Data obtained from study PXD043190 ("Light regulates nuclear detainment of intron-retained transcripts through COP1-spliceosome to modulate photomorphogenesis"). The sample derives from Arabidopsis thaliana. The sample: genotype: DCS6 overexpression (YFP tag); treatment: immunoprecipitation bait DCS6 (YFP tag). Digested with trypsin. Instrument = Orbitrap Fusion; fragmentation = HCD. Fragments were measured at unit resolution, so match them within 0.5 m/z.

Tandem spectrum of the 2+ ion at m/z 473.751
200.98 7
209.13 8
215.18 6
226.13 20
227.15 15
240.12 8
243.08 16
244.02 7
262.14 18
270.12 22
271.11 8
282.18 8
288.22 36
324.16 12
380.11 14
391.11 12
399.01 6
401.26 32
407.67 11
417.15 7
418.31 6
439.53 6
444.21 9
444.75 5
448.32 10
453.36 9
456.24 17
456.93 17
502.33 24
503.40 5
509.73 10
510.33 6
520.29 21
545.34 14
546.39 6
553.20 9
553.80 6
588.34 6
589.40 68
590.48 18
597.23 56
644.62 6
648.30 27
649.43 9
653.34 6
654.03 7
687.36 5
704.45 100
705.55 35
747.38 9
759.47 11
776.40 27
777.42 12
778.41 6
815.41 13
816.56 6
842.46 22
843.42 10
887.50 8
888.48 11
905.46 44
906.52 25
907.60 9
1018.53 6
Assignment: NQDSTILR (confident)
Modified residues: none
Chemical formula: C38H67N13O15
Matched intensity: 41%
Bond coverage: 5 of 7
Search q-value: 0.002
Cleavage: one end was not made by the enzyme
Residues the ladder does not order: N1-Q2, L7-R8
Peak labels:
  704.45 y6+
  589.40 y5+
  288.22 y2+
  705.55 y6+ isotope
  401.26 y3+
  502.33 y4+
  270.12 y2-H2O+
  226.13 b2-NH3+
  590.48 y5+ isotope
  243.08 b2+
  815.41 y7-NH3+
  417.15 a4+
  215.18 a2+
  816.56 y7-NH3+ isotope
  503.40 y4+ isotope
  687.36 y6-NH3+